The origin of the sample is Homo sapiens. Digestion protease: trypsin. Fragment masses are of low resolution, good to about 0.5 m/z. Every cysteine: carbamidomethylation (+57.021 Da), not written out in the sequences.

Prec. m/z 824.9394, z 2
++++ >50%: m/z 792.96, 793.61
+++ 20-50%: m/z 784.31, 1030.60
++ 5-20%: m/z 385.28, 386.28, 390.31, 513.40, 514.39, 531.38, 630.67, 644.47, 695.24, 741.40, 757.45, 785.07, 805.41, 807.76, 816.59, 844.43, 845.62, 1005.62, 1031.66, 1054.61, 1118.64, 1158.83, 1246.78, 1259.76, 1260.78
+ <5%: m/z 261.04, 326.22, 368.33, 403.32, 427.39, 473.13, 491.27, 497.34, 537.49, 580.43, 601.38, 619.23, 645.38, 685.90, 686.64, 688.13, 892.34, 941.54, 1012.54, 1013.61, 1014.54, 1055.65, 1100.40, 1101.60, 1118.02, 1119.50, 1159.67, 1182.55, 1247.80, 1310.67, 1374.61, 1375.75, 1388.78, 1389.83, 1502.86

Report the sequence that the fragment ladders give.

Converting the precursor at m/z 824.9394 (2+) to neutral mass gives 1647.864 Da.

Reading the y ions from the C-terminus, with water plus a proton (19.018) as the start:
y? 403.32: +384.30 = a gap of unknown composition
y? 531.38: +128.06 = K/Q
y? 644.47: +113.09 = L/I
y? 757.45: +112.98 = L/I
y? 844.43: +86.98 = S
y? 1030.60: +186.17 = W
y? 1158.83: +128.23 = K/Q
y? 1259.76: +100.93 = T
y? 1388.78: +129.02 = E
MH+ exceeds the last y ion by 260.09, corresponding to a gap that could be E + M, or F + L/I, or L/I + M(+15.99), or P + Y

Beginning at a proton (1.007), read the b ions from the N-terminus:
b? 390.31: +389.30 = a gap of unknown composition
b? 491.27: +100.96 = T
b? 619.23: +127.96 = K/Q
b? 805.41: +186.18 = W
b? 892.34: +86.93 = S
b? 1005.62: +113.28 = L/I
b? 1118.64: +113.02 = L/I
b? 1246.78: +128.14 = K/Q
b? 1502.86: +256.08 = perhaps K/Q + K/Q
Whole peptide (MH+, less water) minus the last b ion: 128.00 = K/Q

These singly charged ions give only part of the sequence: [260.09]ET(K/Q)WSLL(K/Q)[256.08](K/Q). L is written for L/I.

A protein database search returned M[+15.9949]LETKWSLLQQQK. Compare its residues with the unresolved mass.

260.09: M[+15.9949]L, 260.119 by calculation
256.08: QQ, 256.117 by calculation
Calculated mass 1647.865 Da; observed 1647.864 Da.

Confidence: 99%
Peak identities: 385.28 = y3-H2O, 390.31 = b3, 403.32 = y3, 473.13 = b4-H2O, 491.27 = b4, 513.40 = y4-H2O, 514.39 = y4-NH3, 531.38 = y4, 601.38 = b5-H2O, 619.23 = b5, 630.67 = y10²⁺, 644.47 = y5, 645.38 = y5 isotope, 757.45 = y6, 805.41 = b6, 844.43 = y7, 845.62 = y7 isotope, 892.34 = b7, 1005.62 = b8, 1012.54 = y8-H2O, 1030.60 = y8, 1031.66 = y8 isotope, 1118.64 = b9, 1119.50 = b9 isotope, 1158.83 = y9, 1159.67 = y9 isotope, 1246.78 = b10, 1247.80 = b10 isotope, 1259.76 = y10, 1260.78 = y10 isotope, 1388.78 = y11, 1389.83 = y11 isotope, 1502.86 = b12